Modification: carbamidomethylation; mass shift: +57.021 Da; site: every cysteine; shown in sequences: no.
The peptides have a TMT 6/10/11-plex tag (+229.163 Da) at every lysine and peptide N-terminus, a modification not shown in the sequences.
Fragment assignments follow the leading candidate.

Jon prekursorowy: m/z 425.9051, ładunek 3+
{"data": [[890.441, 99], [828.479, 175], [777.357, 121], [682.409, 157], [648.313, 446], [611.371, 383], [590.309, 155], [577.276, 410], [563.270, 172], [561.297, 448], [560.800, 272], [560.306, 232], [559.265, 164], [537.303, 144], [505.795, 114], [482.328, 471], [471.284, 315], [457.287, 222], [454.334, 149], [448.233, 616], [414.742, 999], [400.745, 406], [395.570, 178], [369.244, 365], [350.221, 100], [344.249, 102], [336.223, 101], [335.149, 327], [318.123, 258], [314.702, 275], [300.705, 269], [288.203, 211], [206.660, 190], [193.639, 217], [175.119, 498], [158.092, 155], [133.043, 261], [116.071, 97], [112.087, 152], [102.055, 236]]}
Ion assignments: imm(E) at 102.055; imm(R-NH3) at 112.087; imm(C(cam)) at 133.043; y1-NH3 at 158.092; y1 at 175.119; b1 2+ at 193.639; b3 2+ at 314.702; y2-NH3 at 318.123; y2 at 335.149; b4 2+ at 350.221; b5 2+ at 414.742; y3 at 448.233; b6 2+ at 471.284; b2-NH3 at 482.328; y4-H2O at 559.265; y4 at 577.276; b3-NH3 at 611.371; y5 at 648.313; b4-NH3 at 682.409; y6 at 777.357; b5 at 828.479; y7 at 890.441
Candidate: RLEAELCR
Estimated confidence: 99%
Modifications: only the fixed ones; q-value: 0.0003; Observed mass: 1274.693 Da; Order not fixed by the main ion series: none

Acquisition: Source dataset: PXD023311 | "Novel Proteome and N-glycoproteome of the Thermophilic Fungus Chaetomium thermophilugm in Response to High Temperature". Organism: Thermochaetoides thermophila. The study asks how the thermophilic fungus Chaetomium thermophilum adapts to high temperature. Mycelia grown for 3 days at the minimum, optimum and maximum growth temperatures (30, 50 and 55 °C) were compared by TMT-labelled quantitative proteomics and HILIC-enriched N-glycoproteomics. Experimental condition: strain: CGMCC 3.17990; material: mycelium; medium: CCM medium; time: 3 days growth; temperature: 30, 50 and 55 °C mixed in one TMT set; fraction: 18. Proteins were cut into peptides with trypsin. Measured on Q Exactive Plus (HCD).